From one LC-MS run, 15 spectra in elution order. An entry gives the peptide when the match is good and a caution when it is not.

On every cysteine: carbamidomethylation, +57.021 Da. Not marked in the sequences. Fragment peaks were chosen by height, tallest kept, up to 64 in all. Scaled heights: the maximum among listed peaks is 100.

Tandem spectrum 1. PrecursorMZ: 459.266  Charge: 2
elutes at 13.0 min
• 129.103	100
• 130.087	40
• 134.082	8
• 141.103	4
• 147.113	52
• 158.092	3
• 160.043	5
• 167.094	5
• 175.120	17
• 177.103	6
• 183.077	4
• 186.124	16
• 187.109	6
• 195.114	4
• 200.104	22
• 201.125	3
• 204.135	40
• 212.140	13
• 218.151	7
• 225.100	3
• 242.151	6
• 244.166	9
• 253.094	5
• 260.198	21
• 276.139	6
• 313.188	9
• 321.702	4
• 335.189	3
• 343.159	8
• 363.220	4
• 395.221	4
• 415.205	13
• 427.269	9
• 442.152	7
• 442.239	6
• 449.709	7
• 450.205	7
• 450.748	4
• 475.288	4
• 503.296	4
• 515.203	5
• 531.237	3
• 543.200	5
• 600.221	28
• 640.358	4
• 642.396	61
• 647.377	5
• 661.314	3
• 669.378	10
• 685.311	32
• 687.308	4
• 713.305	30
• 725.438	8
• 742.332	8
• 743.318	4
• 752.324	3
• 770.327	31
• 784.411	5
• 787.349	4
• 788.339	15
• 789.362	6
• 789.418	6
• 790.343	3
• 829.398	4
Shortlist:
1. KM(+15.99)PEKLR: probable
Elemental formula: C39H72N12O11S
Backbone bonds with an ion: 3 of 6
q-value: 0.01
What each peak is:
y_1: 175.120
y_5: 642.396
y_5^2: 321.702
y_6^2: 395.221
b_2: 276.139
y_1-NH3: 158.092
y_5-NH3^2: 313.188
y_6-CH4SO: 725.438
y_6-CH4SO^2: 363.220
b_2-CH4SO: 212.140
precursor-CH4SO^2: 427.269

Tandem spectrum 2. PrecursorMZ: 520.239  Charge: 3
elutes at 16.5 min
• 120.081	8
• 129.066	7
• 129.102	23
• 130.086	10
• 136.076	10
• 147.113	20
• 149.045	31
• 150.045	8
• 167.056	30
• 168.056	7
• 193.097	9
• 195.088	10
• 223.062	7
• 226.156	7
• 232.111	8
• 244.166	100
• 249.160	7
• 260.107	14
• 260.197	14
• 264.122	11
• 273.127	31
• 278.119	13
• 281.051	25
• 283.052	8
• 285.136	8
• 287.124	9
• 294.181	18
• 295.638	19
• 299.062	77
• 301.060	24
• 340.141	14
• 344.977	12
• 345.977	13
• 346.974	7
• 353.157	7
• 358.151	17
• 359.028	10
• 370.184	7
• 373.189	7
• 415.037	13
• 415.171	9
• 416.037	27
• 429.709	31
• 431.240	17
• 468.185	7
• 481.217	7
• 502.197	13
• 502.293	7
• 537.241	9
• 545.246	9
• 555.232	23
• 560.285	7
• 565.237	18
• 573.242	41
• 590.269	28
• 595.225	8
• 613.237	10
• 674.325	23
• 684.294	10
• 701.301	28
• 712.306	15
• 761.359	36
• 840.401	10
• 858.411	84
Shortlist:
1. GYHGSAQPSNEHFK: confident
Elemental formula: C68H95N21O22
Backbone bonds with an ion: 10 of 13
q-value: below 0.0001
What each peak is:
y_1: 147.113
y_2: 294.181
y_3: 431.240
y_4: 560.285
y_5: 674.325
y_6: 761.359
y_7: 858.411
y_7^2: 429.709
b_3: 358.151
b_4: 415.171
b_6: 573.242
b_6^2: 287.124
b_7: 701.301
y_1-H2O: 129.102
y_1-NH3: 130.086
y_7-H2O: 840.401
b_3-H2O: 340.141
b_6-H2O: 555.232
b_6-H2O^2: 278.119
a_2: 193.097
a_6: 545.246
internal-HGSA: 353.157
internal-SNEH: 468.185
internal-PSNEH: 565.237
internal-PSNEHF: 712.306
imm. F: 120.081
imm. Y: 136.076

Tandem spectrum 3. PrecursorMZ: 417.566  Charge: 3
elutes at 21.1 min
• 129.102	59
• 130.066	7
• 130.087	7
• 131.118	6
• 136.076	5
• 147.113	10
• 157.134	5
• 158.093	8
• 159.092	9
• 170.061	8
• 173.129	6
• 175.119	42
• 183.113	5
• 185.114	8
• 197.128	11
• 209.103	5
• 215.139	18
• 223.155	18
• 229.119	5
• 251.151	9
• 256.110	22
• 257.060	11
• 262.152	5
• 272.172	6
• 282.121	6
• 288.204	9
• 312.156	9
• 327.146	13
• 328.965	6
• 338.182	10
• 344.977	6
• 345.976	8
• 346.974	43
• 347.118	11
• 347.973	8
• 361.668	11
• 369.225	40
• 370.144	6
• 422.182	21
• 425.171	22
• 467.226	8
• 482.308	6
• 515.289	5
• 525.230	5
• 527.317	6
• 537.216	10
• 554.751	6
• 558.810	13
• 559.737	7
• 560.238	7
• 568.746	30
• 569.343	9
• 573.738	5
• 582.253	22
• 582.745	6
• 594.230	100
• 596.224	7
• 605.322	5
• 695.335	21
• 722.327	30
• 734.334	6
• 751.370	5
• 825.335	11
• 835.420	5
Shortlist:
1. HKIDTSSLPPR: probable
Elemental formula: C54H91N17O17
Backbone bonds with an ion: 5 of 10
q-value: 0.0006
What each peak is:
y_1: 175.119
y_2: 272.172
y_3: 369.225
y_3^2: 185.114
y_4: 482.308
y_5: 569.343
y_1-NH3: 158.093
b_7-H2O: 751.370

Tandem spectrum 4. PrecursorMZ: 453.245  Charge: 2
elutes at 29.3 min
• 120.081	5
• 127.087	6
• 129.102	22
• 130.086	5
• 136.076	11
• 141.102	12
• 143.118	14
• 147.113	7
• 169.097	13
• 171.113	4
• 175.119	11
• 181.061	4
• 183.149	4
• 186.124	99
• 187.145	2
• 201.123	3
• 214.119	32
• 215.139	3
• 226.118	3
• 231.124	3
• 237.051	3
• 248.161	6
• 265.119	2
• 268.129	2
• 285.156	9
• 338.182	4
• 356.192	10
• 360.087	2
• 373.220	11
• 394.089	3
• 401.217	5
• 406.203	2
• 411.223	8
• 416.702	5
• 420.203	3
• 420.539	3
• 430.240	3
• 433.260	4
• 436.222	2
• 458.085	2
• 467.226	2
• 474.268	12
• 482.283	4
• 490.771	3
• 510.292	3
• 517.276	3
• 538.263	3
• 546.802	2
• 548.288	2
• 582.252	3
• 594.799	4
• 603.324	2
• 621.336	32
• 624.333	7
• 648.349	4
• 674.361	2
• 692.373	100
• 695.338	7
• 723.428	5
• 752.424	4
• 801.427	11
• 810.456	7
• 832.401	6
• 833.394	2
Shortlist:
1. NVAFTPTR: confident
Elemental formula: C40H64N12O12
Backbone bonds with an ion: 5 of 7
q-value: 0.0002
What each peak is:
y_1: 175.119
y_3: 373.220
y_4: 474.268
y_5: 621.336
y_6: 692.373
b_2: 214.119
b_3: 285.156
y_3-NH3: 356.192
y_5-H2O: 603.324
y_6-H2O: 674.361
b_3-NH3: 268.129
a_2: 186.124
internal-VA-CO: 143.118
internal-VA: 171.113
imm. F: 120.081

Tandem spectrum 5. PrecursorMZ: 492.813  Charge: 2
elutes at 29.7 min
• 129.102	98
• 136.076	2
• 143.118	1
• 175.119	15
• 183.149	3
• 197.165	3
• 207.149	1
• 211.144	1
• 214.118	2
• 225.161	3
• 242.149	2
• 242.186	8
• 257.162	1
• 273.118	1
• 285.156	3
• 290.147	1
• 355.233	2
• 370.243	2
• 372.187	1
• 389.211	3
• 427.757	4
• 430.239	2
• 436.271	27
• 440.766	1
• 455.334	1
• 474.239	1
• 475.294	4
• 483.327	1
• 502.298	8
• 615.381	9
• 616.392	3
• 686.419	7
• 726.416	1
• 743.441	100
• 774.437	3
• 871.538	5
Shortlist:
1. LKGALLVDR: confident
Elemental formula: C44H81N13O12
Backbone bonds with an ion: 8 of 8
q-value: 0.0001
What each peak is:
y_1: 175.119
y_2: 290.147
y_3: 389.211
y_4: 502.298
y_5: 615.381
y_6: 686.419
y_7: 743.441
y_8: 871.538
y_8^2: 436.271
b_2: 242.186
b_4: 370.243
b_5: 483.327
y_2-NH3: 273.118
y_3-NH3: 372.187
y_7-NH3: 726.416
y_8-NH3^2: 427.757
b_2-NH3: 225.161
a_5: 455.334
internal-GAL: 242.149
internal-KGA: 257.162
internal-GALL: 355.233

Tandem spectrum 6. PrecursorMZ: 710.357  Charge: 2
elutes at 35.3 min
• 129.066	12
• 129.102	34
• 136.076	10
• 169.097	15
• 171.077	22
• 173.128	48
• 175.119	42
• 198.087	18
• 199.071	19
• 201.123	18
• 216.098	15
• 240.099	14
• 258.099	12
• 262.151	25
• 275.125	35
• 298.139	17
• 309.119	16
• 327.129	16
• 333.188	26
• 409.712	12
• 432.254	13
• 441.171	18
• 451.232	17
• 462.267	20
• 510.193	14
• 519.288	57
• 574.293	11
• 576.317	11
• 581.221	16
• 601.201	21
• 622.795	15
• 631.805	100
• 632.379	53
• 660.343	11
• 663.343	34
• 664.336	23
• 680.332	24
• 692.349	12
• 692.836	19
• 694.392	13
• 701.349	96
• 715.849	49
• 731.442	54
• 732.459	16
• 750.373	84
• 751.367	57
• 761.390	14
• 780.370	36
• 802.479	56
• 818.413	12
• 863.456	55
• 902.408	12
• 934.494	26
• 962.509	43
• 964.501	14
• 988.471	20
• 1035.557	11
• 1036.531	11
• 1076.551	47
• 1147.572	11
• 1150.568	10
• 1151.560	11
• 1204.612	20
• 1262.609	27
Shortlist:
1. QSQNCAVLSVASR: confident
Elemental formula: C56H98N20O21S
Backbone bonds with an ion: 11 of 12
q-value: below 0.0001
What each peak is:
y_1: 175.119
y_2: 262.151
y_3: 333.188
y_4: 432.254
y_5: 519.288
y_6: 632.379
y_7: 731.442
y_8: 802.479
y_9: 962.509
y_10: 1076.551
y_11: 1204.612
b_2: 216.098
b_2-H2O: 198.087
b_2-NH3: 199.071
b_3-NH3: 327.129
b_4-NH3: 441.171
b_5-NH3: 601.201
precursor-H2O^2: 701.349

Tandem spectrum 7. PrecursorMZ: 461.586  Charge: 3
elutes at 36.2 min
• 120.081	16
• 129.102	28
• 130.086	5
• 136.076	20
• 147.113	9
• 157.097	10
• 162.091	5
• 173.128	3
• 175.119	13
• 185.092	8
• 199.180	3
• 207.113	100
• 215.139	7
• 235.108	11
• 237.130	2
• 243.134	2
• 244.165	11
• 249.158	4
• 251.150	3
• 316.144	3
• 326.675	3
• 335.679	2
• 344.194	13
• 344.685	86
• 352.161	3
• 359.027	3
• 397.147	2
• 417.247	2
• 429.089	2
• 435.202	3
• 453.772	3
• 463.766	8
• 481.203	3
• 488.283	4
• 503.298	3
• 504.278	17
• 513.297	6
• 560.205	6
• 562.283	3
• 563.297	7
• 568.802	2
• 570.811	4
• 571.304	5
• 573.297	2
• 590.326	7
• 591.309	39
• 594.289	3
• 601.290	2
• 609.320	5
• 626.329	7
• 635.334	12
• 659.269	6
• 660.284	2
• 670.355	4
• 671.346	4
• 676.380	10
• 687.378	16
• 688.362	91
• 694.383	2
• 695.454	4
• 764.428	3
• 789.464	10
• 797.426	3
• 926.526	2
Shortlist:
1. IEDVHLLMERK: probable
Elemental formula: C60H103N17O18S
Backbone bonds with an ion: 8 of 10
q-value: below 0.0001
What each peak is:
y_1: 147.113
y_4: 563.297
y_5: 676.380
y_6: 789.464
y_7: 926.526
y_7^2: 463.766
y_8^2: 513.297
y_9^2: 570.811
y_10^2: 635.334
b_2: 243.134
b_5: 594.289
y_1-H2O: 129.102
y_1-NH3: 130.086
y_10-H2O^2: 626.329
a_2: 215.139

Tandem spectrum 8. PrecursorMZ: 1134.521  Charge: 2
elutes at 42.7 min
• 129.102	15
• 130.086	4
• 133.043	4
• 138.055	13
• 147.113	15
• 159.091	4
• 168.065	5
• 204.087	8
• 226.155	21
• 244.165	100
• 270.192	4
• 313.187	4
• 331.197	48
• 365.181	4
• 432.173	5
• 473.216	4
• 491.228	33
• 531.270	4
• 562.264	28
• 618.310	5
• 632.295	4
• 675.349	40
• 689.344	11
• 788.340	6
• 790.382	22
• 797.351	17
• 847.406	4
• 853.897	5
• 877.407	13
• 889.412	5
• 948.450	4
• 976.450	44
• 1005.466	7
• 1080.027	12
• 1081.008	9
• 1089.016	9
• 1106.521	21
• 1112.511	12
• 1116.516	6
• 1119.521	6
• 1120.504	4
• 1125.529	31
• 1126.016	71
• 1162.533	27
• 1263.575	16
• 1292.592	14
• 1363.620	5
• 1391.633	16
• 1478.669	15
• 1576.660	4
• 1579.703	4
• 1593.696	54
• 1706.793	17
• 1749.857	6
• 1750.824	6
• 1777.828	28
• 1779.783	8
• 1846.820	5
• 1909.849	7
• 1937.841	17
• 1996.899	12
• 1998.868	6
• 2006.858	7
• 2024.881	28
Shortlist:
1. RLTCSATGEWTQSDLACSPK: confident
Elemental formula: C93H150N28O34S2
Backbone bonds with an ion: 16 of 19
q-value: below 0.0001
What each peak is:
y_1: 147.113
y_2: 244.165
y_3: 331.197
y_4: 491.228
y_5: 562.264
y_6: 675.349
y_8: 877.407
y_9: 1005.466
y_10: 1106.521
y_11: 1292.592
y_14: 1579.703
y_18: 1998.868
b_2: 270.192
b_4: 531.270
b_6: 689.344
b_7: 790.382
b_8: 847.406
b_9: 976.450
b_10: 1162.533
b_11: 1263.575
b_11^2: 632.295
b_12: 1391.633
b_13: 1478.669
b_14: 1593.696
b_14^2: 797.351
b_15: 1706.793
b_15^2: 853.897
b_16: 1777.828
b_16^2: 889.412
b_17: 1937.841
b_18: 2024.881
y_1-H2O: 129.102
y_1-NH3: 130.086
y_2-H2O: 226.155
y_3-H2O: 313.187
y_4-H2O: 473.216
b_14-NH3: 1576.660
b_14-H2O^2: 788.340
b_18-H2O: 2006.858
a_9: 948.450
a_17: 1909.849
precursor-NH3^2: 1126.016
internal-TQSD: 432.173
imm. C(cam): 133.043
imm. W: 159.091

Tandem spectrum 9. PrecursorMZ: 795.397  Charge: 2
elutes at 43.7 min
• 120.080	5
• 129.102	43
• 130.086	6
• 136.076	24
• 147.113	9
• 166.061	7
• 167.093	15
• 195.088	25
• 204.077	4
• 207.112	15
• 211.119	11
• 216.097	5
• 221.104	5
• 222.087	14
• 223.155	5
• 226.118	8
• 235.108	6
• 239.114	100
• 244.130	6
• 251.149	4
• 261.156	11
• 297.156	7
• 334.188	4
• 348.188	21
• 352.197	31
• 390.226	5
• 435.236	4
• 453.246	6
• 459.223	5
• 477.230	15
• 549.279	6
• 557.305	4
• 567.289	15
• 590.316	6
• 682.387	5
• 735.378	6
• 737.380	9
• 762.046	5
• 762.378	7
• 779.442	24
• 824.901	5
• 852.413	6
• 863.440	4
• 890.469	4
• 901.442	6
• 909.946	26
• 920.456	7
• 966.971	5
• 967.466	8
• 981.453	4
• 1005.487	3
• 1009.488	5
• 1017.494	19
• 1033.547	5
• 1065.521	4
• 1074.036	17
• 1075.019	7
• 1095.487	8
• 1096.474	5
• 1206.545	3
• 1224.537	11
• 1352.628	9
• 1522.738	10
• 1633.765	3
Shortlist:
1. DAGSTM(+15.99)LELVSVHSK: possible
What each peak is:
y_1: 147.113
y_5: 557.305
y_1-H2O: 129.102
y_1-NH3: 130.086
y_4-NH3: 453.246
a_3: 216.097
Further peaks fit a co-eluting peptide: THITNPAQGLKENEDFIESNK (3+, m/z 795.73): b_2 239.114, y_2 261.156, y_3 348.188, b_3 352.197, y_4 477.230, b_5 567.289, y_5 590.316, b_7 735.378, y_6 737.380, y_7 852.413, b_8 863.440, b_9 920.456, y_8 981.453, b_10 1033.547, y_10 1224.537, y_11 1352.628, y_13 1522.738

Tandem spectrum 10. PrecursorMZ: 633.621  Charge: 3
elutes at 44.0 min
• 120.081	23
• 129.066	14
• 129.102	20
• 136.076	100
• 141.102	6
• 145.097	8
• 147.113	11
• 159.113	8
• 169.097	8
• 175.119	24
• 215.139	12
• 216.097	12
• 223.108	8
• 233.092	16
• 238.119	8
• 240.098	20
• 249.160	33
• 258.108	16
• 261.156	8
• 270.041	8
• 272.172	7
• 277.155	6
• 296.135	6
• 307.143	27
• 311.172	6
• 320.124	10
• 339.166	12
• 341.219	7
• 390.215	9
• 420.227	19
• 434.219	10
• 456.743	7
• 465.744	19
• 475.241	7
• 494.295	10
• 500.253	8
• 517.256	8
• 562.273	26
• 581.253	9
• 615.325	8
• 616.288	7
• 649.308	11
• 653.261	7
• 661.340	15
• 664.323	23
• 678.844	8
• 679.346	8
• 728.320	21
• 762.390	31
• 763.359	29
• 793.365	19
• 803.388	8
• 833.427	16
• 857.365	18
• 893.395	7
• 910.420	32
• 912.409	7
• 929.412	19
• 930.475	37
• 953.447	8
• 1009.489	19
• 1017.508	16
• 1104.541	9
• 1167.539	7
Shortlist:
1. LYSAHNDQLEFM(+15.99)CVR: confident
Elemental formula: C81H123N23O26S2
Backbone bonds with an ion: 8 of 14
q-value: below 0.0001
What each peak is:
y_1: 175.119
y_3: 434.219
y_4: 581.253
y_5: 728.320
y_6: 857.365
y_14^2: 893.395
b_2: 277.155
b_8: 929.412
y_4-CH4SO: 517.256
y_5-CH4SO: 664.323
y_6-CH4SO: 793.365
a_2: 249.160
internal-SAH: 296.135
imm. F: 120.081
imm. Y: 136.076
Further peaks fit a co-eluting peptide: YSSPATVSGWGR (2+, m/z 634.31): y_4 475.241, y_5 562.273, y_6 661.340, y_7 762.390, y_8 833.427, y_9 930.475, y_10 1017.508, y_11 1104.541

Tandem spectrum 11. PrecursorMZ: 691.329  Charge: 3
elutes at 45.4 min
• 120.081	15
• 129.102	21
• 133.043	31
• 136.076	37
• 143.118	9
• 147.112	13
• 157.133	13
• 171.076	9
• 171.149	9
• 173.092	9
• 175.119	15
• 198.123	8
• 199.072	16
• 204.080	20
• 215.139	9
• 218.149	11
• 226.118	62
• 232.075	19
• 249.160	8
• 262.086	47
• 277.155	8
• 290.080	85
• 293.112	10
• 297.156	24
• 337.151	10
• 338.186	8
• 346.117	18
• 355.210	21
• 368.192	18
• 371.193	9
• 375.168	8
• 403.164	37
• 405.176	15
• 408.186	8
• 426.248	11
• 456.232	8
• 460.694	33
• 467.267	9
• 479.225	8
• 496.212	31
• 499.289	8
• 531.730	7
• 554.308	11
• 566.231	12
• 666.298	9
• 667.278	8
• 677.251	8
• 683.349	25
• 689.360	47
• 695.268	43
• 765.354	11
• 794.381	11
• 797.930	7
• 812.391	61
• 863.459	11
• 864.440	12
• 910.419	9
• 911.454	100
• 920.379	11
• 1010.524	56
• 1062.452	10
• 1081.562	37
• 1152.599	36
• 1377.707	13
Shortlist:
1. CEIYEPQAAVVEEQAHAK: confident
Elemental formula: C89H138N24O31S
Backbone bonds with an ion: 15 of 17
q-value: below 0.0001
What each peak is:
y_1: 147.112
y_2: 218.149
y_3: 355.210
y_4: 426.248
y_5: 554.308
y_6: 683.349
y_7: 812.391
y_8: 911.454
y_8^2: 456.232
y_9: 1010.524
y_10: 1081.562
y_11: 1152.599
y_13: 1377.707
y_13^2: 689.360
b_2: 290.080
b_3: 403.164
b_4: 566.231
b_5: 695.268
b_7: 920.379
b_9: 1062.452
y_1-H2O: 129.102
y_3-NH3: 338.186
y_7-H2O: 794.381
b_5-H2O: 677.251
a_1: 133.043
a_2: 262.086
a_3: 375.168
a_5: 667.278
internal-PQ-CO: 198.123
internal-PQ: 226.118
internal-IY-CO: 249.160
internal-IY: 277.155
internal-YE: 293.112
internal-PQA: 297.156
internal-PQAA: 368.192
imm. Y: 136.076

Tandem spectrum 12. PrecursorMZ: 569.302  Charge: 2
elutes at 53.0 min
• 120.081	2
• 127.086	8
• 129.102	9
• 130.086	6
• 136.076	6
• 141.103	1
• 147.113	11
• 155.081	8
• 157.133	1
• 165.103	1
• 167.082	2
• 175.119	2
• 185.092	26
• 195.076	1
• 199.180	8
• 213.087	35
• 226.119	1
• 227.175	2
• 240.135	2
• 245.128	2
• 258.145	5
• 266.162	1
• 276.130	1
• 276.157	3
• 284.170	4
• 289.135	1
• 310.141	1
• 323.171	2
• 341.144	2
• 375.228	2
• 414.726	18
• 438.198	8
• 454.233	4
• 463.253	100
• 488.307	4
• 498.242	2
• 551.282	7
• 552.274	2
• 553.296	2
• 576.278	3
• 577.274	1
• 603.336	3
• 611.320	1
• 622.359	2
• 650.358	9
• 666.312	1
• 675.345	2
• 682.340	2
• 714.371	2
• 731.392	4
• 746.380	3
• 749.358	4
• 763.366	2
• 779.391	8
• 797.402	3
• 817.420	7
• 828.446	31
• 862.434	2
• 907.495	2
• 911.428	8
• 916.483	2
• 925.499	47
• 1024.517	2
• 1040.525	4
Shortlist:
1. LLGNEIGYMK: probable
Elemental formula: C51H84N12O15S
Backbone bonds with an ion: 5 of 9
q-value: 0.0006
What each peak is:
y_1: 147.113
y_4: 498.242
y_5: 611.320
y_8: 911.428
y_9: 1024.517
b_2: 227.175
y_1-H2O: 129.102
y_1-NH3: 130.086
b_6-H2O: 622.359
a_2: 199.180
imm. Y: 136.076

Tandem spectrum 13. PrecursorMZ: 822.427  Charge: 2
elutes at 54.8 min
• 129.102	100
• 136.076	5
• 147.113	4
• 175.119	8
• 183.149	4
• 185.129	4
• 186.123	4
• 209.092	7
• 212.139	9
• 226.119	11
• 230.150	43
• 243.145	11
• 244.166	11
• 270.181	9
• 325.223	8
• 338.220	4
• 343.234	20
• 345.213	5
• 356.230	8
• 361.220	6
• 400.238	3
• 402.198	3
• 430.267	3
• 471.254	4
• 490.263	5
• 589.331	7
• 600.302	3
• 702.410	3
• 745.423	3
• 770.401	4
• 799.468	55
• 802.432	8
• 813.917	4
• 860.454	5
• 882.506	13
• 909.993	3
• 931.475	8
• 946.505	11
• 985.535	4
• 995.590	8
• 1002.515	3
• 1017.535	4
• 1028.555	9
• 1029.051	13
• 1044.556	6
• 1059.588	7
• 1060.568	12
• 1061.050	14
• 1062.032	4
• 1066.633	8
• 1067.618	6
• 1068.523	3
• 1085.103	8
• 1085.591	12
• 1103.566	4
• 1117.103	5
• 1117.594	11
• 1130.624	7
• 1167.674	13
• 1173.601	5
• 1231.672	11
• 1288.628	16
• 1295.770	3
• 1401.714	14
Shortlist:
1. NKLDELEGTIADTPK: confident
Elemental formula: C70H118N18O27
Backbone bonds with an ion: 9 of 14
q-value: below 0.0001
What each peak is:
y_1: 147.113
y_2: 244.166
y_3: 345.213
y_8: 802.432
y_9: 931.475
y_10: 1044.556
y_11: 1173.601
y_12: 1288.628
y_13: 1401.714
b_2: 243.145
b_3: 356.230
b_4: 471.254
b_5: 600.302
y_1-H2O: 129.102
b_2-NH3: 226.119
b_3-H2O: 338.220
precursor-NH3^2: 813.917
Further peaks fit a co-eluting peptide: TKISTNVEETKTALM(+15.99)PIVESVR (3+, m/z 821.44): y_1 175.119, b_2 230.150, b_3 343.234, y_3 361.220, b_4 430.267, y_4 490.263, y_5 589.331, y_7 799.468, y_8 946.505, b_9 1002.515, y_9 1059.588, b_10 1103.566, y_10 1130.624, y_11 1231.672

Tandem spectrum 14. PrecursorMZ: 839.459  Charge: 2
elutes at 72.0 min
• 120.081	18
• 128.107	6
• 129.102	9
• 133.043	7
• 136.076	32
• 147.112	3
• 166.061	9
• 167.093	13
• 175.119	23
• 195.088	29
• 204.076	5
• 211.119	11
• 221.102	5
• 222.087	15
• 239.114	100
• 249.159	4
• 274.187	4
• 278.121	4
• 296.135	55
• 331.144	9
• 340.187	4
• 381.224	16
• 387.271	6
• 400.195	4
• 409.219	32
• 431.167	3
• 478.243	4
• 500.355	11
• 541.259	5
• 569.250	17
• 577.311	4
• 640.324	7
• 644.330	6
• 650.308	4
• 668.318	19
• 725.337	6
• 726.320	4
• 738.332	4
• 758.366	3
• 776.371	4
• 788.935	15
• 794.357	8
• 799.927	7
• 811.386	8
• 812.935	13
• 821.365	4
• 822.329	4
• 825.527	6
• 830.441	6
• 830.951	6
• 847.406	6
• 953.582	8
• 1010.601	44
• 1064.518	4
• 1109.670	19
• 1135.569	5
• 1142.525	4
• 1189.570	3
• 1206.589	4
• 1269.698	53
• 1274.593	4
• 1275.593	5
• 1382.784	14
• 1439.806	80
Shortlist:
1. THGICVGNPLEIIVR: confident
Elemental formula: C73H124N22O21S
Backbone bonds with an ion: 11 of 14
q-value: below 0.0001
What each peak is:
y_1: 175.119
y_2: 274.187
y_3: 387.271
y_4: 500.355
y_8: 953.582
y_9: 1010.601
y_10: 1109.670
y_11: 1269.698
y_12: 1382.784
y_13: 1439.806
y_14^2: 788.935
b_2: 239.114
b_3: 296.135
b_4: 409.219
b_5: 569.250
b_6: 668.318
b_7: 725.337
b_2-H2O: 221.102
b_6-H2O: 650.308
b_8-H2O: 821.365
a_2: 211.119
a_4: 381.224
a_5: 541.259
a_6: 640.324
precursor-NH3^2: 830.951
internal-HG-CO: 167.093
internal-HG: 195.088
internal-GIC: 331.144
internal-PLE: 340.187
imm. C(cam): 133.043

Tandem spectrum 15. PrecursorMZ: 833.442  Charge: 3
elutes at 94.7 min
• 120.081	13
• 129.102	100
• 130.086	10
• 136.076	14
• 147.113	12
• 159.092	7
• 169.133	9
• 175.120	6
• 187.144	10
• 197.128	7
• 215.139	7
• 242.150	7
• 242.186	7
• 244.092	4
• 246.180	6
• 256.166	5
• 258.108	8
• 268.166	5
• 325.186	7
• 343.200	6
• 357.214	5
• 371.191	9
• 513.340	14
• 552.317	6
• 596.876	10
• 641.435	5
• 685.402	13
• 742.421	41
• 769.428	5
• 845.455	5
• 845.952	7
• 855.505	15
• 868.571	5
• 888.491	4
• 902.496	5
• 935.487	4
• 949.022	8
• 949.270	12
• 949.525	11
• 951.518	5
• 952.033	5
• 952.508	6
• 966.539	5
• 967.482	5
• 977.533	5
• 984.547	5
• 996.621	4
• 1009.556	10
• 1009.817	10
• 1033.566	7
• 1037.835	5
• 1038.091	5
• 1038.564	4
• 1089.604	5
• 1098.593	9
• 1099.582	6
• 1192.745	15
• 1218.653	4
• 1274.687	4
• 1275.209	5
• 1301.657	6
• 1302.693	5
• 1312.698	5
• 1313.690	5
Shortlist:
1. AAITSWWEKIDVNEIGPQALTR: probable
Elemental formula: C113H176N30O34
Backbone bonds with an ion: 10 of 21
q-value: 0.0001
What each peak is:
y_1: 175.120
y_6: 685.402
y_6^2: 343.200
y_7: 742.421
y_8: 855.505
y_9: 984.547
y_10: 1098.593
y_12: 1312.698
b_3: 256.166
b_4: 357.214
b_11: 1301.657
y_9-H2O: 966.539
internal-IGP: 268.166
imm. W: 159.092

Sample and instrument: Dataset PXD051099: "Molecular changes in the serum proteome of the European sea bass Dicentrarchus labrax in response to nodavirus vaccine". Biological source: Dicentrarchus labrax. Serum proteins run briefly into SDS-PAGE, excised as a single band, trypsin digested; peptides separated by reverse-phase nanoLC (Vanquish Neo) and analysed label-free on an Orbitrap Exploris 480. Sample details: material: blood serum. Protein digestion was performed with trypsin. Analysis was carried out on Orbitrap Exploris 480.